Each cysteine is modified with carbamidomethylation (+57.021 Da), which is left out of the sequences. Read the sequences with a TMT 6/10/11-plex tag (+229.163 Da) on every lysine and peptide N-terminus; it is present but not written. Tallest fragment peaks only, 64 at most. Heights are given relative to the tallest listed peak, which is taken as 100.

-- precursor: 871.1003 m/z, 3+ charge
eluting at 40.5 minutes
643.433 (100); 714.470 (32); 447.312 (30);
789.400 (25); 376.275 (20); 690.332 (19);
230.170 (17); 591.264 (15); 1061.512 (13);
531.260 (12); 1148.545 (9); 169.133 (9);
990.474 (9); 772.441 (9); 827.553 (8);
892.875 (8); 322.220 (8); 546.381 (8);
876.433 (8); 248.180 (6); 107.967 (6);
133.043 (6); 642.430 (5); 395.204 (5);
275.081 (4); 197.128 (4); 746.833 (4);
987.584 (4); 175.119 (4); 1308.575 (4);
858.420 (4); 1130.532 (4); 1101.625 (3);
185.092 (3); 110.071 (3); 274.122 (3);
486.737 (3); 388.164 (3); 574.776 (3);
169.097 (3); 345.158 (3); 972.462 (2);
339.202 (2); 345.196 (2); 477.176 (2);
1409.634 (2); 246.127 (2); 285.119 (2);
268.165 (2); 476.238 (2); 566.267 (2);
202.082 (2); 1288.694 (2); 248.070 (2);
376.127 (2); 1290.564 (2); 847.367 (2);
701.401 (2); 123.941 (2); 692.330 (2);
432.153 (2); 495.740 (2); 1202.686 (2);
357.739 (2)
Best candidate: DMN[+0.9840]VVSNASCTTNCLAPVAK
ID confidence: 99%
PTMs: deamidation on N3 | Calculated mass: 2610.2857 Da | Bond coverage: 19 of 19 | Source protein: Glyceraldehyde-3-phosphate dehydrogenase (D7RF64) | Location: 140-159 | Measured neutral mass: 2610.279 Da
Peak assignments:
643.433,y4
714.470,y5
447.312,y2
789.400,b5
376.275,y1
690.332,b4
230.170,intact tag
591.264,b3
1061.512,b8
1148.545,b9
169.133,int(PV-CO)
990.474,b7
827.553,y6
322.220,y4(2+)
546.381,y3
876.433,b6
133.043,imm(C(cam))
275.081,int(NC)
197.128,int(PV)
987.584,y7
1308.575,b10
858.420,b6-H2O
1130.532,b9-H2O
1101.625,y8
274.122,int(CL)
388.164,int(NCL)
169.097,int(AP)
345.158,int(CLA)
972.462,b7-H2O
339.202,int(APVA)
345.196,b1
477.176,int(CTTN)
1409.634,b11
246.127,int(CL-CO)
268.165,int(APV)
476.238,b2
202.082,int(SN)
248.070,int(SC)
376.127,int(TNC)
1290.564,b10-H2O
1202.686,y9
357.739,y5(2+)

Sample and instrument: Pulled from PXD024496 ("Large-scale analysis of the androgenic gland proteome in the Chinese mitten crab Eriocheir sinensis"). Taxonomy: Eriocheir sinensis. Conditions of this sample: material: androgenic gland. Proteins were proteolysed with trypsin. Acquisition details: instrument Q Exactive HF, fragmentation HCD.